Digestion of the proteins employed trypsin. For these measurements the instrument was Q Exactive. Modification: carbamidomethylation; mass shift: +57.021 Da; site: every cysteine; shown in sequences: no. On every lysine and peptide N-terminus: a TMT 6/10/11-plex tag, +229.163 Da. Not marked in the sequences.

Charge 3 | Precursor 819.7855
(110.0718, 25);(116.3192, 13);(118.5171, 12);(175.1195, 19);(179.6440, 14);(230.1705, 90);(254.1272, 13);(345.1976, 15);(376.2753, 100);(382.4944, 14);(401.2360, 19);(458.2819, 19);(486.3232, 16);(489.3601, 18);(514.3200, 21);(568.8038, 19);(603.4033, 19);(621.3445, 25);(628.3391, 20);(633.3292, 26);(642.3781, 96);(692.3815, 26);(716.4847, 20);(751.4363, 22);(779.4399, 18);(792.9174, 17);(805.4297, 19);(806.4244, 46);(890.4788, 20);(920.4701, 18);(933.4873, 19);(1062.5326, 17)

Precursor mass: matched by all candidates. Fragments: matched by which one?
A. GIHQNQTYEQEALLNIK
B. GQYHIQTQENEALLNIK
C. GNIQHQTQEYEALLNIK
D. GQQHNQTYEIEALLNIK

Which one? C, GNIQHQTQEYEALLNIK. Tally of matched b and y ions: 5 for A, 5 for B, 10 for C and 4 for D.

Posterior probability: 0.99
Assigned peaks: y1 at 376.28; b4 at 642.38; tag ion at 230.17; b9(2+) at 633.33; H immonium at 110.07; b3 at 514.32; y4 at 716.48; b6-NH3 at 890.48; b8(2+) at 568.80; b2 at 401.24; y3 at 603.40; b5 at 779.44; y2 at 489.36; a3 at 486.32